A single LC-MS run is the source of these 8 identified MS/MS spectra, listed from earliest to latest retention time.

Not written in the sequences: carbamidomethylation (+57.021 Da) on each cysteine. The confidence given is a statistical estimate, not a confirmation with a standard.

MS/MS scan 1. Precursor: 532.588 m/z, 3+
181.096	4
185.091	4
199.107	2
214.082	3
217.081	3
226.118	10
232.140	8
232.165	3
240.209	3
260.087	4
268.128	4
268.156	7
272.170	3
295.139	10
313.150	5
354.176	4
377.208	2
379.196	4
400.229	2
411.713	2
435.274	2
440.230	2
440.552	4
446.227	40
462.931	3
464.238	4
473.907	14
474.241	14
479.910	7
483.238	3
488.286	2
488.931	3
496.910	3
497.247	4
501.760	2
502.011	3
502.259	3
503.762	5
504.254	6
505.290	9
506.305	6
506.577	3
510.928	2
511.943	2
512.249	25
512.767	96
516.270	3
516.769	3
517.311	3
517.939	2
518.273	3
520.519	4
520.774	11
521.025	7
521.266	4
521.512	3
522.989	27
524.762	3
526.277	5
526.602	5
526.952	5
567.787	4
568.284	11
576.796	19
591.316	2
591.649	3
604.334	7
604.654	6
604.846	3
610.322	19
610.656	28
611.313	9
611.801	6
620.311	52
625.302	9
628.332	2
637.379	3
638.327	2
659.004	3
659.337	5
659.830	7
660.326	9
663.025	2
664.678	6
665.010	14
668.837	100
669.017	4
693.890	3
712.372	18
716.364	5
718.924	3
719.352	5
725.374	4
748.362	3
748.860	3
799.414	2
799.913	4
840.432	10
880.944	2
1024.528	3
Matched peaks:
* 181.096 = int TP-H2O
* 185.091 = int PS
* 199.107 = int TP
* 226.118 = int QP
* 260.087 = b2
* 272.170 = y2
* 295.139 = int PSQ-H2O
* 313.150 = int PSQ
* 377.208 = y6(2+)
* 446.227 = y12(3+)
* 464.238 = y8(2+)
* 479.910 = y13(3+)
* 503.762 = y9-H2O(2+)
* 504.254 = y9-NH3(2+)
* 512.767 = y9(2+)
* 567.787 = y10-H2O(2+)
* 568.284 = y10-NH3(2+)
* 576.796 = y10(2+)
* 611.801 = y11-NH3(2+)
* 620.311 = y11(2+)
* 659.830 = y12-H2O(2+)
* 660.326 = y12-NH3(2+)
* 668.837 = y12(2+)
* 1024.528 = y9
Call: [Carbamyl]-DTPSQPSSTSHRPR
ID confidence: 0.99
Next best: none
Modified residues: carbamylation on the N-terminus | Bonds covered: 8 of 13 | Protein: WD repeat and FYVE domain-containing protein 3 (WDFY3, Q8IZQ1) | Order not shown by the fragments: T9-R12, P13-R14

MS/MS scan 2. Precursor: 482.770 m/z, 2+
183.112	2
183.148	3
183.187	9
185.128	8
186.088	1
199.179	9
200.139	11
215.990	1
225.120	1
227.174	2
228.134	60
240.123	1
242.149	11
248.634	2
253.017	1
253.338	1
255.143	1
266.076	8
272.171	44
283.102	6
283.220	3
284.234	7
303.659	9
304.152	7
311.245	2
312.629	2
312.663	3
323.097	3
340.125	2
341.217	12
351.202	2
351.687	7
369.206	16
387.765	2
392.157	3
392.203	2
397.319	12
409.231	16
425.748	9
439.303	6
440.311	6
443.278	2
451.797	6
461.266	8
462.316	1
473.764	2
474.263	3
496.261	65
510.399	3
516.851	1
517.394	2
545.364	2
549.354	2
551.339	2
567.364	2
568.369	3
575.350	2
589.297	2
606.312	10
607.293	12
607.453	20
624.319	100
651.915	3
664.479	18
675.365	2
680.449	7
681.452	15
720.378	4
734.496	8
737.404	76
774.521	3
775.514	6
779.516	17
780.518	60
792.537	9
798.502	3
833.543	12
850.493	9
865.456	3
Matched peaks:
* 199.179 = int LL-CO
* 200.139 = a2
* 227.174 = int LL
* 228.134 = b2
* 240.123 = y4-NH3(2+)
* 242.149 = int LQ
* 248.634 = y4(2+)
* 255.143 = y2-NH3
* 272.171 = y2
* 303.659 = y5-H2O(2+)
* 304.152 = y5-NH3(2+)
* 312.663 = y5(2+)
* 341.217 = b3
* 369.206 = y6(2+)
* 392.203 = y3-NH3
* 409.231 = y3
* 425.748 = y7(2+)
* 473.764 = precursor-H2O(2+)
* 474.263 = precursor-H2O(2+) 13C
* 496.261 = y4
* 606.312 = y5-H2O
* 607.293 = y5-NH3
* 624.319 = y5
* 720.378 = y6-NH3
* 737.404 = y6
* 850.493 = y7
Call: [Carbamyl]-ALLQSHPR
ID confidence: 0.99
Next best: none
Modified residues: carbamylation on the N-terminus | Bonds covered: 6 of 7 | Protein: Carnitine O-acetyltransferase (CRAT, P43155) | Order not shown by the fragments: P7-R8

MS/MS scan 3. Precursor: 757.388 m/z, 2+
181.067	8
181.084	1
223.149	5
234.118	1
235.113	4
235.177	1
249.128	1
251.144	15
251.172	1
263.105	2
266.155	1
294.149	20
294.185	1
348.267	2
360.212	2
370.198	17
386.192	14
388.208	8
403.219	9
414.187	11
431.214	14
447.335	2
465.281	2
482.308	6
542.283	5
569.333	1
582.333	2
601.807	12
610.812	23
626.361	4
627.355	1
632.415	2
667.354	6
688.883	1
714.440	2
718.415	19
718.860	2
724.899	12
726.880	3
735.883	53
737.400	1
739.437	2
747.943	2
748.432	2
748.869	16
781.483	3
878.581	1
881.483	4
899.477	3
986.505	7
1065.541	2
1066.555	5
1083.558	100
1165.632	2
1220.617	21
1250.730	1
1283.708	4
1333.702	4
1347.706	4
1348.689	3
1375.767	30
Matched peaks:
* 403.219 = a3
* 431.214 = b3
* 465.281 = y4-NH3
* 482.308 = y4
* 542.283 = y10(2+)
* 601.807 = y11-H2O(2+)
* 610.812 = y11(2+)
* 626.361 = y6
* 667.354 = y12(2+)
* 748.869 = precursor-NH3(2+)
* 899.477 = y8
* 986.505 = y9
* 1065.541 = y10-H2O
* 1083.558 = y10
* 1220.617 = y11
* 1333.702 = y12
Call: [Carbamyl]-HLHPSCLGSPPLR
ID confidence: 0.99
Next best: none
Modified residues: carbamylation on the N-terminus | Bonds covered: 7 of 12 | Protein: Growth factor receptor-bound protein 7 (GRB7, Q14451) | Order not shown by the fragments: C6-L7, G8-S9, P10-R13

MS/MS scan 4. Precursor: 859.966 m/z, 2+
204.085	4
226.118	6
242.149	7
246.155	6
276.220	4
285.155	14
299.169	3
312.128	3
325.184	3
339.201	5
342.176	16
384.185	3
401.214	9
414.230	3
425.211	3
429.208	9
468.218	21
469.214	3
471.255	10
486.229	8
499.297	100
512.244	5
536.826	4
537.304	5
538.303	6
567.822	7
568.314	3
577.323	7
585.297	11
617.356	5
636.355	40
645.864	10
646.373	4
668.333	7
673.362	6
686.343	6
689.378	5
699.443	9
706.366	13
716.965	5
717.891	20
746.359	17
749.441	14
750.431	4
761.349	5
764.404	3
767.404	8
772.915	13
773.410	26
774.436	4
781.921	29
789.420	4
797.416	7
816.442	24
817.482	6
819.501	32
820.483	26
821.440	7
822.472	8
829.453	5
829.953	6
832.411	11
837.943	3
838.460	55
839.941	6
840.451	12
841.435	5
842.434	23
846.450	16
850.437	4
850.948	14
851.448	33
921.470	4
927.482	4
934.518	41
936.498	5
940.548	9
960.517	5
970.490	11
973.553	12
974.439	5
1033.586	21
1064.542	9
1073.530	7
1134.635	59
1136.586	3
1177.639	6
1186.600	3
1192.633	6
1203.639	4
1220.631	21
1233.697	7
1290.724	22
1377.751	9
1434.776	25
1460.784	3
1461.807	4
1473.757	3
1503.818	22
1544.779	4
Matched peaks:
* 246.155 = y2
* 285.155 = b2
* 299.169 = int NAL
* 325.184 = int PGVA
* 342.176 = b3
* 401.214 = a4
* 414.230 = int VTVN
* 429.208 = b4
* 468.218 = b5-H2O
* 486.229 = b5
* 499.297 = y5
* 567.822 = y11(2+)
* 585.297 = b6
* 617.356 = y12(2+)
* 636.355 = y6
* 645.864 = y13(2+)
* 668.333 = b7-H2O
* 686.343 = b7
* 689.378 = y14(2+)
* 717.891 = y15(2+)
* 749.441 = y7
* 764.404 = b16-NH3(2+)
* 767.404 = b8-H2O
* 772.915 = b16(2+)
* 773.410 = y16-NH3(2+)
* 781.921 = y16(2+)
* 820.483 = y8
* 851.448 = precursor-NH3(2+)
* 934.518 = y9
* 970.490 = b10
* 1033.586 = y10
* 1134.635 = y11
* 1192.633 = a12
* 1220.631 = b12
* 1233.697 = y12
* 1290.724 = y13
* 1377.751 = y14
* 1434.776 = y15
Call: [Carbamyl]-LQGSGVTVNALHPGVAR
ID confidence: 0.99
Next best: none
Modified residues: carbamylation on the N-terminus | Bonds covered: 14 of 16 | Protein: Retinol dehydrogenase 13 (RDH13, Q8NBN7) | Order not shown by the fragments: P13-V15

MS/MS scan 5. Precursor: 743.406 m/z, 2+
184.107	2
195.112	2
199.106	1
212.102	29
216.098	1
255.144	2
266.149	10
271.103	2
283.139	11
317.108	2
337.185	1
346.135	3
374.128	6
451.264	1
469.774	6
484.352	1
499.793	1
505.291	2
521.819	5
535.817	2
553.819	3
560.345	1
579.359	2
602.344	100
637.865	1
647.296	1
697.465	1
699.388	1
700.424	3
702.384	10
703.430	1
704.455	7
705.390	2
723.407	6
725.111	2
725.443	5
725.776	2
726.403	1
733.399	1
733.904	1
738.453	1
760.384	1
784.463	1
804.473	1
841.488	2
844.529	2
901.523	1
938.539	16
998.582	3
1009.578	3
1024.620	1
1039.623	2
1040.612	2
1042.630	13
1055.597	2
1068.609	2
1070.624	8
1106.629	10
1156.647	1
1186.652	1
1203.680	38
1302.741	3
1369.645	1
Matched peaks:
* 184.107 = a2
* 195.112 = int PP
* 212.102 = b2
* 255.144 = a3
* 266.149 = int APP
* 283.139 = b3
* 337.185 = int AAPP
* 469.774 = y9(2+)
* 505.291 = y10(2+)
* 553.819 = y11(2+)
* 602.344 = y12(2+)
* 637.865 = y13(2+)
* 784.463 = y7
* 841.488 = y8
* 938.539 = y9
* 1009.578 = y10
* 1106.629 = y11
* 1186.652 = y12-NH3
* 1203.680 = y12
Call: [Carbamyl]-PAAPPAPGPGQLTLR
ID confidence: 0.90
Next best: none
Modified residues: carbamylation on the N-terminus | Bonds covered: 7 of 14 | Protein: Synaptic vesicle membrane protein VAT-1 homolog (VAT1, Q99536) | Order not shown by the fragments: P1-A2, P9-R15

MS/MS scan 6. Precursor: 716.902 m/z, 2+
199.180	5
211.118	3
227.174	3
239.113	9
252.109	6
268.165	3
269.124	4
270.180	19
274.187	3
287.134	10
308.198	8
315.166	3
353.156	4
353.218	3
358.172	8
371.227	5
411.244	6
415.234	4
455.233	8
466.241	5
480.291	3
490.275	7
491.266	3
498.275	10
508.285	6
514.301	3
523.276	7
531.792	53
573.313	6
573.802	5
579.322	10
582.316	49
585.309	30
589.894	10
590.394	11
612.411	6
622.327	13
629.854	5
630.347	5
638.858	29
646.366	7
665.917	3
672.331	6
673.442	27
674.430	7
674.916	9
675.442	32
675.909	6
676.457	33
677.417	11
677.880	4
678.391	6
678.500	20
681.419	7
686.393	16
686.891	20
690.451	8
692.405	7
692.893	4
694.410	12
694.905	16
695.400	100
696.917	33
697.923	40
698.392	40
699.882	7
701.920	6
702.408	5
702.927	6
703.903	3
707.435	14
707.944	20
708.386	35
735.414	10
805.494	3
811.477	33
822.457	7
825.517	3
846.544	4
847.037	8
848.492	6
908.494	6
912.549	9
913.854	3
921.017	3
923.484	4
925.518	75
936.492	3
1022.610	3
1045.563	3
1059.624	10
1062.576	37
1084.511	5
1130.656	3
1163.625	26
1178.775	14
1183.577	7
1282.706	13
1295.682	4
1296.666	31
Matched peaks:
* 199.180 = int LL-CO
* 211.118 = int TH-CO
* 227.174 = int LL
* 239.113 = int TH
* 252.109 = int HN
* 270.180 = b2
* 274.187 = y2
* 353.156 = int THN
* 353.218 = b3-H2O
* 371.227 = b3
* 411.244 = y3
* 466.241 = int LTHN
* 480.291 = a4
* 490.275 = b4-H2O
* 498.275 = y4
* 508.285 = b4
* 523.276 = y9-NH3(2+)
* 531.792 = y9(2+)
* 573.313 = y10-H2O(2+)
* 573.802 = y10-NH3(2+)
* 582.316 = y10(2+)
* 585.309 = y5
* 622.327 = b5
* 630.347 = y11-NH3(2+)
* 638.858 = y11(2+)
* 698.392 = y6
* 708.386 = precursor-NH3(2+)
* 735.414 = b6
* 811.477 = y7
* 848.492 = b7
* 908.494 = y8-NH3
* 925.518 = y8
* 1062.576 = y9
* 1163.625 = y10
Call: [Carbamyl]-LLTHNLLSSHVR
ID confidence: 0.99
Next best: none
Modified residues: carbamylation on the N-terminus | Bonds covered: 10 of 11 | Protein: Multifunctional methyltransferase subunit TRM112-like protein (TRMT112, Q9UI30) | Order not shown by the fragments: V11-R12

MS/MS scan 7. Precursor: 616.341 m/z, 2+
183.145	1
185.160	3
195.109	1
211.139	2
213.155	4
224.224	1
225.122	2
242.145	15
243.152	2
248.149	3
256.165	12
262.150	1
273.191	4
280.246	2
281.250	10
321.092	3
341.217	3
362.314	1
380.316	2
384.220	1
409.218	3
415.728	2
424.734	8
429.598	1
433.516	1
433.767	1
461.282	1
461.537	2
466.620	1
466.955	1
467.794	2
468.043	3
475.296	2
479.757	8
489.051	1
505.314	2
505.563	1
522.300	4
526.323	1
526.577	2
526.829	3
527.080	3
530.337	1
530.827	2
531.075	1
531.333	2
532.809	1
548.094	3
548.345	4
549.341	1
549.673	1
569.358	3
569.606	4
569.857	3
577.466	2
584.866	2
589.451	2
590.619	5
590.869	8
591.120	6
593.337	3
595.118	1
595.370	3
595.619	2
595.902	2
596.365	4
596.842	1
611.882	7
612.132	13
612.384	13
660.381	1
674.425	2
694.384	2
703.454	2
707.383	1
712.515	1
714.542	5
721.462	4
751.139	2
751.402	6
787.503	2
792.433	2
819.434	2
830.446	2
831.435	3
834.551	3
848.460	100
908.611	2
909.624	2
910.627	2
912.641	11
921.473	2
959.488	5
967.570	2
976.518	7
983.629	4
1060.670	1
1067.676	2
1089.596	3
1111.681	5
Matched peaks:
* 256.165 = b2
* 262.150 = y2
* 384.220 = b3
* 409.218 = y3
* 415.728 = y8-H2O(2+)
* 424.734 = y8(2+)
* 479.757 = y9-H2O(2+)
* 522.300 = y4
* 593.337 = y5
* 694.384 = y6
* 751.402 = y7
* 830.446 = y8-H2O
* 831.435 = y8-NH3
* 848.460 = y8
* 959.488 = y9-NH3
* 976.518 = y9
* 1089.596 = y10
Call: [Carbamyl]-VLQPGTALFSR
ID confidence: 0.99
Next best: none
Modified residues: carbamylation on the N-terminus | Bonds covered: 9 of 10 | Protein: Guanine nucleotide exchange factor MSS4 (RABIF, P47224) | Order not shown by the fragments: S10-R11

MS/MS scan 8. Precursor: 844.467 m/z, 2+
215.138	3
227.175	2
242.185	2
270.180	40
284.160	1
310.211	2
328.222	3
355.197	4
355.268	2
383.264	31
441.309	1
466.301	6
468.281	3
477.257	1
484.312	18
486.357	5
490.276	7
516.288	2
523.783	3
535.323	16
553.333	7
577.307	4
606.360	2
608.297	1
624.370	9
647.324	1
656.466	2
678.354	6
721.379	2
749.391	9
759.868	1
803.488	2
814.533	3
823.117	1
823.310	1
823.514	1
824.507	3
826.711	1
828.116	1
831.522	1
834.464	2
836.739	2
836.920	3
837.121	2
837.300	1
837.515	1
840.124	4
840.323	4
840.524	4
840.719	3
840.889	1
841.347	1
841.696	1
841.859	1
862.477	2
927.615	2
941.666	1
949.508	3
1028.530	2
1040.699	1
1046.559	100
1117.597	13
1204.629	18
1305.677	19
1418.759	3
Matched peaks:
* 215.138 = int LT
* 227.175 = int LL
* 242.185 = a2
* 270.180 = b2
* 310.211 = int LLT-H2O
* 328.222 = int LLT
* 355.268 = a3
* 383.264 = b3
* 466.301 = b4-H2O
* 484.312 = b4
* 490.276 = y4
* 523.783 = y10(2+)
* 553.333 = b5-H2O
* 577.307 = y5
* 624.370 = b6-H2O
* 678.354 = y6
* 749.391 = y7
* 862.477 = y8
* 949.508 = y9
* 1046.559 = y10
* 1117.597 = y11
* 1204.629 = y12
* 1305.677 = y13
* 1418.759 = y14
Call: [Carbamyl]-LLLTSAPSLATSPAFR
ID confidence: 0.99
Next best: none
Modified residues: carbamylation on the N-terminus | Bonds covered: 11 of 15 | Protein: Alpha-N-acetylglucosaminidase (NAGLU, P54802) | Order not shown by the fragments: L1-L2, P13-R16

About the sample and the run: Origin (species): Homo sapiens. Sample conditions: strain: BT-474; material: cultured breast cancer cells; extract: full proteome, hydrophilic strong anion exchange fractionation; fraction: 1. The proteins were cleaved with trypsin. Method used for fragmentation: HCD.